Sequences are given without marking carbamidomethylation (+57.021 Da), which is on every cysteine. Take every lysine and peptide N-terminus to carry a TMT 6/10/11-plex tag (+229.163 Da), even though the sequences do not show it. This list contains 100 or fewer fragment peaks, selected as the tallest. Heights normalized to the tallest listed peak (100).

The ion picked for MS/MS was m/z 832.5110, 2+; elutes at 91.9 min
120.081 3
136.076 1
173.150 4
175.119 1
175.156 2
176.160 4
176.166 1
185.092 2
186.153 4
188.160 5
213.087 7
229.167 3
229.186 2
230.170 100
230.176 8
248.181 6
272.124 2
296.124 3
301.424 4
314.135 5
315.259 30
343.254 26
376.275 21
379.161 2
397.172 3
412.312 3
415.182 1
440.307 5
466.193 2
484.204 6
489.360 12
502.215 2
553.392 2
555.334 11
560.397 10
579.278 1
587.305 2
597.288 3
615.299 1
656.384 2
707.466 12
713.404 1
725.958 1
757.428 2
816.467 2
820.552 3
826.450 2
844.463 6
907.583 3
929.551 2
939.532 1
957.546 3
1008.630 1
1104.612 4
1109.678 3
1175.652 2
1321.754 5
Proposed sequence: LPDTTSIFALK - 99%
Monoisotopic mass: 1662.9962 Da; Precursor error: +6.8 ppm; Intensity explained: 80%; Bond coverage: 10 of 10; Source protein: Cyclin-dependent kinase 16 (Cdk16, Q04735); Position in protein: 456-466; Precursor neutral mass: 1663.007 Da; Residues whose order the peaks leave open: none
Fragment matches: tag ion (230.170) | a_1 (315.259) | b_1 (343.254) | y_1 (376.275) | y_2 (489.360) | y_4 (707.466) | b_3 (555.334) | y_3 (560.397) | int(PD) (213.087) | b_6 (844.463) | b_2 (440.307) | y_10 (1321.754) | int(PDT) (314.135) | b_8 (1104.612) | imm. F (120.081) | y_6 (907.583) | b_7 (957.546) | int(PDT-H2O) (296.124) | a_2 (412.312) | y_8 (1109.678) | y_5 (820.552) | int(PDTTS) (502.215) | b_4 (656.384) | b_6-H2O (826.450) | a_7 (929.551) | int(PD-CO) (185.092) | b_9 (1175.652) | a_6 (816.467) | b_5 (757.428) | int(PDTT) (415.182) | y_7 (1008.630) | b_7-H2O (939.532) | int(PDTTSI) (615.299)

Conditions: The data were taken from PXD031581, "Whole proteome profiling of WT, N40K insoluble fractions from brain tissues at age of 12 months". Sample species: Mus musculus. The sample: run type: fraction series; material: hippocampus; time: 12 months of age; extract: RIPA-insoluble fraction (8 M urea, 2% SDS); tmt mix: wild type and N40K transgenic; fraction: 34. Digestion: trypsin. Fragment spectra were generated by HCD and measured on Q Exactive HF.